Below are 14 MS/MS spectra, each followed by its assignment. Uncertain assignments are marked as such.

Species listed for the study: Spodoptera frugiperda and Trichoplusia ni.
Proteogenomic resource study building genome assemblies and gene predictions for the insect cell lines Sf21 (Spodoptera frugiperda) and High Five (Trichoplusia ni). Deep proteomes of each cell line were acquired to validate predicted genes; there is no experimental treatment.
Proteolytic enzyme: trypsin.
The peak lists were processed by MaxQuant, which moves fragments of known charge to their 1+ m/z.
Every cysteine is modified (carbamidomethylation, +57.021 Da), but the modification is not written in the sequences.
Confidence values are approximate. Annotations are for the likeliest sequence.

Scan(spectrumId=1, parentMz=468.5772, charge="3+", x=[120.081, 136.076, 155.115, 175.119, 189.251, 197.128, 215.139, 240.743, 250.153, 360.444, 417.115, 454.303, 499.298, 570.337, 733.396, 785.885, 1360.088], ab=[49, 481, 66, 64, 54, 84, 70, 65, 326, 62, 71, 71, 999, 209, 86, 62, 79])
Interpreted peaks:
- y(1) +R, 175.119
- y(4) +PNL, 499.298
- y(4)²⁺, 250.153
- y(5) +A, 570.337
- y(6) +Y, 733.396
- a(2), 215.139
- imm(Y), 136.076
Sequence: EIDLAEYAPNLR
ID confidence: very likely
PTMs: none

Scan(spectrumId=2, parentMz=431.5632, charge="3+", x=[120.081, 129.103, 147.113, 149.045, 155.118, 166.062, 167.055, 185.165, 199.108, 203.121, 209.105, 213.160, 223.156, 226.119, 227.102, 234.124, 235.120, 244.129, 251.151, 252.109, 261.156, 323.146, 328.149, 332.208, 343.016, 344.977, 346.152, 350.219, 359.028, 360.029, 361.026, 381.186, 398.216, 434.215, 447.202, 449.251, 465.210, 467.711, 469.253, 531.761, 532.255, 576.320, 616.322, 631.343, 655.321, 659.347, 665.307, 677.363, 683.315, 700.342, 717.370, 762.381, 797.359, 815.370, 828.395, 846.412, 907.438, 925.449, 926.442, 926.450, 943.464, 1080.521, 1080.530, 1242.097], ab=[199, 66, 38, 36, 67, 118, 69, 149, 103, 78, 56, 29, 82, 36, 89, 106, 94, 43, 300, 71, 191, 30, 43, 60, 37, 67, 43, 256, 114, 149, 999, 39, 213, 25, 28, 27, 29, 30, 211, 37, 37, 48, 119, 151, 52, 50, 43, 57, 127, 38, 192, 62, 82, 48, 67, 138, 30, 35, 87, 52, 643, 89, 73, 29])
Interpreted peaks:
- y(1) +K, 147.113
- y(2) +N, 261.156
- y(3) +H, 398.216
- y(4) +A, 469.253
- y(5) +F, 616.322
- y(6) +T, 717.370
- y(7) +E, 846.412
- y(8) +P, 943.464
- y(9) +H, 1080.521
- b(2) +VL, 213.160
- b(3) +H, 350.219
- b(5) +PE, 576.320
- b(6) +T, 677.363
- y(1)-H2O, 129.103
- y(2)-NH3, 244.129
- y(3)-NH3, 381.186
- y(6)-NH3, 700.342
- y(7)-H2O, 828.395
- y(8)-H2O, 925.449
- y(8)-NH3, 926.442
- y(9)-H2O²⁺, 531.761
- y(9)-NH3²⁺, 532.255
- b(3)-H2O, 332.208
- b(6)-H2O, 659.347
- a(2), 185.165
- int(PE-CO), 199.108
- int(AH), 209.105
- int(LH-CO), 223.156
- int(PE), 227.102
- int(HP), 235.120
- int(LH), 251.151
- int(HN), 252.109
- int(AHN), 323.146
- int(PET), 328.149
- int(HPET), 465.210
- int(PETFAH), 683.315
- imm(F), 120.081
Sequence: VLHPETFAHNK
ID confidence: near certain
PTMs: none

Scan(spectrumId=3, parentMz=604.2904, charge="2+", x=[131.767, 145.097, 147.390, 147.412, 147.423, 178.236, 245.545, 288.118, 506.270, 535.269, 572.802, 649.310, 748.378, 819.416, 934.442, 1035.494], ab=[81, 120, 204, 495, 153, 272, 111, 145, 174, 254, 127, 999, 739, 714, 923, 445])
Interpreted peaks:
- y(5), 535.269
- y(6) +N, 649.310
- y(7) +V, 748.378
- y(8) +A, 819.416
- y(9) +D, 934.442
- y(10) +T, 1035.494
- a(2), 145.097
- int(TDA), 288.118
Sequence: ATTDAVNGMTAR
ID confidence: near certain
PTMs: none; From protein: Probable isoaspartyl peptidase/L-asparaginase GA20639 isoform X1 (LOC113491893, A0A7E5V9E1); Residues: 332-343

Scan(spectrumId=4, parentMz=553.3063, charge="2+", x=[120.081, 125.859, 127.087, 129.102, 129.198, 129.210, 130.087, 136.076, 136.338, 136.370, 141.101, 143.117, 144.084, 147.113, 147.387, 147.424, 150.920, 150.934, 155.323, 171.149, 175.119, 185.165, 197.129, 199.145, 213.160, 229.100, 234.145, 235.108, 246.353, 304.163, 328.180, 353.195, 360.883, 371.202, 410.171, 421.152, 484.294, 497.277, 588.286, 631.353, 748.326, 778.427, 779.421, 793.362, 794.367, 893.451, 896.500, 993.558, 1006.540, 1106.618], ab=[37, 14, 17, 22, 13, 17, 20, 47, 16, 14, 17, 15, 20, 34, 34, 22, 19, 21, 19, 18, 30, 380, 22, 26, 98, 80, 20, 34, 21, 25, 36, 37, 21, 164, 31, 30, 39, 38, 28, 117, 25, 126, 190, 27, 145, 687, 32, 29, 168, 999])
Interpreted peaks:
- y(1) +K, 147.113
- y(2) +S, 234.145
- y(3) +H, 371.202
- y(4) +I, 484.294
- y(5) +F, 631.353
- y(6) +F, 778.427
- y(7) +D, 893.451
- y(8) +L, 1006.540
- b(2) +VL, 213.160
- y(1)-H2O, 129.102
- y(1)-NH3, 130.087
- y(3)-H2O, 353.195
- a(2), 185.165
- int(DFF), 410.171
- imm(F), 120.081
Sequence: VLDFFIHSK
ID confidence: near certain
PTMs: none; From protein: BRISC and BRCA1-A complex member 1-like (LOC113500464, A0A7E5W8V4); Residues: 90-98

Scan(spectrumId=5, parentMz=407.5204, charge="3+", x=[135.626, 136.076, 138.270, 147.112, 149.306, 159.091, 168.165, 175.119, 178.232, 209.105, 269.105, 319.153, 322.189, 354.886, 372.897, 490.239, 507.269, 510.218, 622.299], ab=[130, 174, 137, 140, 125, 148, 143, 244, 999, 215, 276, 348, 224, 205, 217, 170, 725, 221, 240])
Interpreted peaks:
- y(1) +R, 175.119
- y(2) +F, 322.189
- y(4) +GQ, 507.269
- y(5) +D, 622.299
- b(2) +MH, 269.105
- y(4)-NH3, 490.239
- b(5)-H2O, 510.218
Sequence: MHTASADGQFR
ID confidence: near certain
PTMs: none; From protein: GMP synthase (glutamine-hydrolyzing) (LOC113499351, A0A7E5W4L0); Residues: 18-28

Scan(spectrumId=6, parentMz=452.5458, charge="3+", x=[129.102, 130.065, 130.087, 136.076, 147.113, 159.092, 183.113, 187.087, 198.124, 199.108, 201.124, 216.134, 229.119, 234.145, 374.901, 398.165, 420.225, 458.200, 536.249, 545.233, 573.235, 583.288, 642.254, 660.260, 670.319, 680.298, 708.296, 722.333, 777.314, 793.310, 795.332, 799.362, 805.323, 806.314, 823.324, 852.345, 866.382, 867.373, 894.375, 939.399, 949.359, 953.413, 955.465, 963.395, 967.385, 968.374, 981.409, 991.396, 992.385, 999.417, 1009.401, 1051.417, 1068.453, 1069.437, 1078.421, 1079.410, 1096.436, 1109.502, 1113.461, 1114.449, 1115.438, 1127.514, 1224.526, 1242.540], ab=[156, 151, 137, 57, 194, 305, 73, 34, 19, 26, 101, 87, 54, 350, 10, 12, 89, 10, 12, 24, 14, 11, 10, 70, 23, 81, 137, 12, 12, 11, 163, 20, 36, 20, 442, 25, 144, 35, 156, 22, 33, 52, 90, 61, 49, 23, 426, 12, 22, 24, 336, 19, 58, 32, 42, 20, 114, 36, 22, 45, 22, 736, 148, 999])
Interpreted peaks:
- y(1) +K, 147.113
- y(2) +S, 234.145
- y(3) +W, 420.225
- y(4) +Y, 583.288
- y(5) +S, 670.319
- y(6) +E, 799.362
- y(7) +R, 955.465
- y(9) +GD, 1127.514
- y(10) +D, 1242.540
- b(2) +LD, 229.119
- y(1)-H2O, 129.102
- y(1)-NH3, 130.087
- y(2)-H2O, 216.134
- y(9)-H2O, 1109.502
- y(10)-H2O, 1224.526
- a(2), 201.124
- int(GDRE), 458.200
- int(RESY), 536.249
- imm(Y), 136.076
- imm(W), 159.092
Sequence: LDGDRESYWSK
ID confidence: near certain
PTMs: none; From protein: Peroxisomal multifunctional enzyme type 2 (LOC113504311, A0A7E5WQC5); Residues: 307-317

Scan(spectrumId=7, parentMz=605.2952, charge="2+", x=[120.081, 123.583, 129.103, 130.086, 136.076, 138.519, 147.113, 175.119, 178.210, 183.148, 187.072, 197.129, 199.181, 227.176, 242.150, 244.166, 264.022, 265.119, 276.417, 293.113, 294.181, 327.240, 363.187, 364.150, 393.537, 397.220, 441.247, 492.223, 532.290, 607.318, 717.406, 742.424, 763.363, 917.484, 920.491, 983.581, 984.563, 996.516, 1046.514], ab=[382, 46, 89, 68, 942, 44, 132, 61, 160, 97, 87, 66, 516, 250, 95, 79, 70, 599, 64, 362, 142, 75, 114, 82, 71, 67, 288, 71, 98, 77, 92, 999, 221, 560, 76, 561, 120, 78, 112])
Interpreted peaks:
- y(1) +K, 147.113
- y(2) +F, 294.181
- y(3) +F, 441.247
- y(5) +YL, 717.406
- y(7) +EA, 917.484
- y(8) +E, 1046.514
- b(2) +YE, 293.113
- y(1)-H2O, 129.103
- y(1)-NH3, 130.086
- a(2), 265.119
- int(EAY), 364.150
- imm(F), 120.081
- imm(Y), 136.076
Sequence: YEEAYLFFK
ID confidence: near certain
PTMs: none; From protein: xanthine dehydrogenase (LOC113497333, A0A7E5VWD6); Residues: 238-246

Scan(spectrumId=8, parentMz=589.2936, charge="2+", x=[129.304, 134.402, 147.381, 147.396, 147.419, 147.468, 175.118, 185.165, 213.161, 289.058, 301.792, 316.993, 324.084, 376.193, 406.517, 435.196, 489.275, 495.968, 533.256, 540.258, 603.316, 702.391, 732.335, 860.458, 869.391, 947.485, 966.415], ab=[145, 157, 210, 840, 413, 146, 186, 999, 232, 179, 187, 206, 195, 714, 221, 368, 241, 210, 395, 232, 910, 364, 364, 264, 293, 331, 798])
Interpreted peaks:
- y(1) +R, 175.118
- y(4) +GGS, 376.193
- y(5) +L, 489.275
- y(6) +N, 603.316
- y(7) +V, 702.391
- y(9) +GT, 860.458
- y(10) +S, 947.485
Sequence: ETSGTVNLGGSR
ID confidence: near certain
PTMs: none

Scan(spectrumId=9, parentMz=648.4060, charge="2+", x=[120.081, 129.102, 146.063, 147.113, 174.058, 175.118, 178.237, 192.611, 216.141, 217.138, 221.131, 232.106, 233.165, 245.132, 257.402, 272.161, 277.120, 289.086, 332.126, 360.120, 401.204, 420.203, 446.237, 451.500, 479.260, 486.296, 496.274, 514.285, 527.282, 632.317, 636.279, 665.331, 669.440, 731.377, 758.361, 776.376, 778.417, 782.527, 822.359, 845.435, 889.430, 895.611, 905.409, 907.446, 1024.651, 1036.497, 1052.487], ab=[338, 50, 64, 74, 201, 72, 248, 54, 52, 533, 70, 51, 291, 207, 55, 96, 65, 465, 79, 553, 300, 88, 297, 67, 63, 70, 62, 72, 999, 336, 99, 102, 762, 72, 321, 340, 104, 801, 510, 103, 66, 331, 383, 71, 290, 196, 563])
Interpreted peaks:
- y(1) +K, 147.113
- y(6), 669.440
- y(7) +L, 782.527
- y(8) +I, 895.611
- y(9) +E, 1024.651
- b(3) +TGL, 272.161
- b(4) +E, 401.204
- b(5) +I, 514.285
- y(1)-H2O, 129.102
- b(5)-H2O, 496.274
- a(5), 486.296
Sequence: TGLEILGVRPLK
ID confidence: very likely
PTMs: none; From protein: Probable arginine--tRNA ligase, mitochondrial (LOC113507070, A0A7E5WZV8); Residues: 520-531

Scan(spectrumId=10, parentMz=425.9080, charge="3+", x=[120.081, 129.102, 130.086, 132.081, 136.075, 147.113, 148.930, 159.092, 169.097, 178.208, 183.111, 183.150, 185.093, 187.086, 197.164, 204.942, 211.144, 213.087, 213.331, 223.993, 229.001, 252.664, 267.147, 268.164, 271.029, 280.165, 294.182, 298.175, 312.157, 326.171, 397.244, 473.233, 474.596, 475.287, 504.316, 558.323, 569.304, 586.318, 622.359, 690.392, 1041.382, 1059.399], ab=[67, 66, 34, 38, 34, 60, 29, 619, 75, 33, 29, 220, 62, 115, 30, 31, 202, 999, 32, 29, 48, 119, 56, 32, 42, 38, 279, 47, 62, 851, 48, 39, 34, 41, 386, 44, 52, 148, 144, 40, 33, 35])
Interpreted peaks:
- y(1) +K, 147.113
- y(2) +F, 294.182
- y(4) +PI, 504.316
- y(4)²⁺, 252.664
- y(5) +W, 690.392
- b(4), 473.233
- b(5) +L, 586.318
- y(1)-H2O, 129.102
- y(1)-NH3, 130.086
- b(2)-H2O²⁺, 120.081
- b(3)-NH3²⁺, 185.093
- b(5)-NH3, 569.304
- a(5), 558.323
- imm(W), 159.092
Sequence: KQESLWPIFK
ID confidence: near certain
PTMs: none; From protein: Protein BUD31 homolog (LOC118264115, A0A2H1VBF8); Residues: 42-51

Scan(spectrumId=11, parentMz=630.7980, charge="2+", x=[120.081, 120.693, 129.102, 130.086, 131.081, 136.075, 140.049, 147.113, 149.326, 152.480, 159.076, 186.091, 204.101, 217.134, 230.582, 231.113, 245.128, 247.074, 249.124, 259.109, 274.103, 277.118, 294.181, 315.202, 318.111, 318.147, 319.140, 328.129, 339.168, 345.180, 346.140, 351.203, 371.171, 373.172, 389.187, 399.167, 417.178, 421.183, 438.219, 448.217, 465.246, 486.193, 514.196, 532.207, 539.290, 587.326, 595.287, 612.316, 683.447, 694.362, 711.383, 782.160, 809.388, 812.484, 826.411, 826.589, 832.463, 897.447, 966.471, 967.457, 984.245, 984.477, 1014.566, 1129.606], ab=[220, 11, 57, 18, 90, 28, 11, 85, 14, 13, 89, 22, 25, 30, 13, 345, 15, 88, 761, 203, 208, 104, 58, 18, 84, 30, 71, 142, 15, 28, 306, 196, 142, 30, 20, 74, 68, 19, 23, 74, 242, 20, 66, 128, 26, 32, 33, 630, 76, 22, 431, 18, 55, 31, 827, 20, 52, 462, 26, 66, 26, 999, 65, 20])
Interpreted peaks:
- y(1) +K, 147.113
- y(2) +F, 294.181
- y(3) +G, 351.203
- y(4) +N, 465.246
- y(5) +F, 612.316
- y(6) +V, 711.383
- y(7) +D, 826.411
- y(8) +A, 897.447
- y(9) +S, 984.477
- b(2) +EF, 277.118
- y(1)-H2O, 129.102
- y(1)-NH3, 130.086
- y(4)-NH3, 448.217
- y(5)-NH3, 595.287
- y(6)-NH3, 694.362
- y(7)-NH3, 809.388
- y(9)-H2O, 966.471
- y(9)-NH3, 967.457
- b(2)-H2O, 259.109
- b(3)-H2O, 346.140
- b(4)-H2O, 417.178
- b(5)-H2O, 532.207
- a(2), 249.124
- int(SA-CO), 131.081
- int(SA), 159.076
- int(SAD), 274.103
- int(FNG), 319.140
- int(SADV), 373.172
- imm(F), 120.081
Sequence: EFSADVFNGFK
ID confidence: near certain
PTMs: none; From protein: Epoxide hydrolase (LOC113501469, A0A7E5WDC0); Residues: 438-448

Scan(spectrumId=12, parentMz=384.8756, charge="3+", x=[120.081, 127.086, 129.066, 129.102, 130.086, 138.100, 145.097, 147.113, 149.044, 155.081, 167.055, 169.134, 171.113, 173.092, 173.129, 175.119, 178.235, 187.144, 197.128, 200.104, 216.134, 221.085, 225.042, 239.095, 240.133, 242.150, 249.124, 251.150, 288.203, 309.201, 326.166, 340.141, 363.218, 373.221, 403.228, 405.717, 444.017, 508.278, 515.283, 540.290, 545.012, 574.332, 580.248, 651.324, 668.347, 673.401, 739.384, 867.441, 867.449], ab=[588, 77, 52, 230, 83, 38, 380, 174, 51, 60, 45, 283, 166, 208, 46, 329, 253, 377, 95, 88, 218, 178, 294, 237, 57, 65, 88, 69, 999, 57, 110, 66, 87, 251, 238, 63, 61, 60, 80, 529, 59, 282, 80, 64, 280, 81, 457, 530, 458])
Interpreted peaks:
- y(1) +R, 175.119
- y(2) +L, 288.203
- y(3) +D, 403.228
- y(4) +H, 540.290
- y(5) +Q, 668.347
- y(6) +A, 739.384
- y(7)²⁺ +A, 405.717
- y(8) +G, 867.441
- b(2) +AT, 173.092
- y(5)-NH3, 651.324
- y(5)-NH3²⁺, 326.166
- b(2)-H2O, 155.081
- a(2), 145.097
- int(GA), 129.066
- int(LG), 171.113
- int(AQ), 200.104
- int(LGA), 242.150
Sequence: ATLGAAQHDLR
ID confidence: near certain
PTMs: none; From protein: Translation initiation factor eIF2B subunit beta (LOC113492244, A0A7E5VAX0); Residues: 123-133

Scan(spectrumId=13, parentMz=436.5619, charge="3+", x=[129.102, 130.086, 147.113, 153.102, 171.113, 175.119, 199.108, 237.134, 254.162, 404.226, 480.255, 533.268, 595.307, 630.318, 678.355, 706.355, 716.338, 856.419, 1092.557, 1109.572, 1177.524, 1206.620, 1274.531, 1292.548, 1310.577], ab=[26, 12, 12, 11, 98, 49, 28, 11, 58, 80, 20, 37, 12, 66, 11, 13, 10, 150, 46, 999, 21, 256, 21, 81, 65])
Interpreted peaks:
- y(1) +R, 175.119
- y(4) +GAT, 404.226
- y(5) +E, 533.268
- y(6) +P, 630.318
- y(8) +PE, 856.419
- y(10) +PR, 1109.572
- y(11) +P, 1206.620
- b(2) +TP, 199.108
- b(6), 678.355
- y(11)-NH3²⁺, 595.307
- a(2), 171.113
- int(PR), 254.162
- int(PRPE), 480.255
- int(PRPEPE), 706.355
Sequence: TPPRPEPEGATR
ID confidence: near certain
PTMs: none

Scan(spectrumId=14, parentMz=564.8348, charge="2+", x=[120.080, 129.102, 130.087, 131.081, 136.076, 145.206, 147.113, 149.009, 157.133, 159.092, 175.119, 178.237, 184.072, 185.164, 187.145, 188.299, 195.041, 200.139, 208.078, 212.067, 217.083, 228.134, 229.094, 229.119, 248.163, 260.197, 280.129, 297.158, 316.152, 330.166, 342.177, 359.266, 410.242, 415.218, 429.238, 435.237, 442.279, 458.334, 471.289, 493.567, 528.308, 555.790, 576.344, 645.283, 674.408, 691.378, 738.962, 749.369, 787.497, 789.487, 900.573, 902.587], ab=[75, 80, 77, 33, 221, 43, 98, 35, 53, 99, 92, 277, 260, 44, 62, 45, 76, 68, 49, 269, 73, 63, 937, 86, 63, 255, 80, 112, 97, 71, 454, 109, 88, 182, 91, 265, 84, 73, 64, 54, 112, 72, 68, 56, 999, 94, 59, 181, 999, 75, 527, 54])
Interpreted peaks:
- y(1) +K, 147.113
- y(2) +L, 260.197
- y(3) +V, 359.266
- y(4) +V, 458.334
- y(6) +SE, 674.408
- y(7) +L, 787.497
- y(8) +L, 900.573
- b(2) +NN, 229.094
- b(3) +L, 342.177
- y(1)-H2O, 129.102
- y(1)-NH3, 130.087
- y(8)-NH3²⁺, 442.279
- b(2)-NH3, 212.067
- int(NL-CO), 200.139
- int(SE), 217.083
- int(NL), 228.134
- int(EV), 229.119
- int(SEV), 316.152
- int(LSE), 330.166
- int(SEVV), 415.218
- int(LSEV), 429.238
Sequence: NNLLSEVVLK
ID confidence: toss-up
Not ruled out: NNLLSEVVIK - toss-up